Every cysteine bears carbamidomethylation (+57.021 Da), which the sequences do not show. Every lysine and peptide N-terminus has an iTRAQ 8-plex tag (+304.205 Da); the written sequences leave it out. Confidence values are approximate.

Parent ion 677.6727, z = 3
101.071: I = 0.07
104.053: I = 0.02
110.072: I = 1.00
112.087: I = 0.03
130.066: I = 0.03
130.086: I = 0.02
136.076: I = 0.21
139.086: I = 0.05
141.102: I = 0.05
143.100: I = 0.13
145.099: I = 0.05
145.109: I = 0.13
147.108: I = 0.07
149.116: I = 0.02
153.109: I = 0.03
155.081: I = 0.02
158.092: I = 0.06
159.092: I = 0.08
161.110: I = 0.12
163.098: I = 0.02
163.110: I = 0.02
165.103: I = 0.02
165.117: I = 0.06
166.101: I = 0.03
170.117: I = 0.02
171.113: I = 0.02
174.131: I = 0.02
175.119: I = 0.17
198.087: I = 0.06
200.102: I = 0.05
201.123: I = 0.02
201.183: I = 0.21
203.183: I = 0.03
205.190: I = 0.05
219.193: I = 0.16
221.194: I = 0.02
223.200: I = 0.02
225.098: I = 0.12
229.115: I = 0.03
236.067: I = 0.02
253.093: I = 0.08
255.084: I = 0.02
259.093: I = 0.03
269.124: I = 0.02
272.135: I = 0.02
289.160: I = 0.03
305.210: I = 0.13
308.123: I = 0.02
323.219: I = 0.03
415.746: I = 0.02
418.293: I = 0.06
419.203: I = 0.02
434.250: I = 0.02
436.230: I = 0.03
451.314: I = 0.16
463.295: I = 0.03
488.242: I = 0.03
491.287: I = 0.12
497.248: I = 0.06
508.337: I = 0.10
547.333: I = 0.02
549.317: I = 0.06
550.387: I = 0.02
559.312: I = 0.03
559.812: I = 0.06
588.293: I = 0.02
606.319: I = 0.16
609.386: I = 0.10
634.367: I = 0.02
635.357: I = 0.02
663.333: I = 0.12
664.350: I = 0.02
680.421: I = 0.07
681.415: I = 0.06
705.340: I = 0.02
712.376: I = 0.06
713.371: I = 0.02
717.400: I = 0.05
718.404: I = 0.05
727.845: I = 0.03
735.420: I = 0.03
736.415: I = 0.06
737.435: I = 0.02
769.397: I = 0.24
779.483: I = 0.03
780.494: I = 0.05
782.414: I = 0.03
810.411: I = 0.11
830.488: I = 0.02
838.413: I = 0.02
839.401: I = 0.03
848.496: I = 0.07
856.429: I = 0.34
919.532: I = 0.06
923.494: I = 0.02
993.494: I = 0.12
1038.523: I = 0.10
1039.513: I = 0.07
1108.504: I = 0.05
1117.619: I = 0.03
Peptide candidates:
1. WN[+0.9840]GFLDHSGYLFNR (99%)
Error: +0.5 ppm
Matched intensity: 54%
Bonds covered: 13 of 13
Organism: Ctenopharyngodon idella
Stretches of unproven order: none
Assignments: 110.072 = imm H; 112.087 = imm R-NH3; 136.076 = imm Y; 158.092 = y1-NH3; 159.092 = imm W; 175.119 = y1; 225.098 = int(HS); 253.093 = int(DH); 272.135 = y2-NH3; 289.160 = y2; 305.210 = whole tag; 308.123 = int(SGY); 419.203 = y3-NH3; 436.230 = y3; 463.295 = a1; 488.242 = y8-H2O(2+); 491.287 = b1; 497.248 = y8(2+); 549.317 = y4; 588.293 = b7(2+); 606.319 = b2; 663.333 = b3; 712.376 = y5; 769.397 = y6; 782.414 = a4; 810.411 = b4; 838.413 = y7-H2O; 839.401 = y7-NH3; 856.429 = y7; 923.494 = b5; 993.494 = y8; 1038.523 = b6; 1108.504 = y9

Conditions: The sample was sourced from Ctenopharyngodon idella. Proteins were proteolysed with trypsin. The experiment used Q Exactive as its mass spectrometer.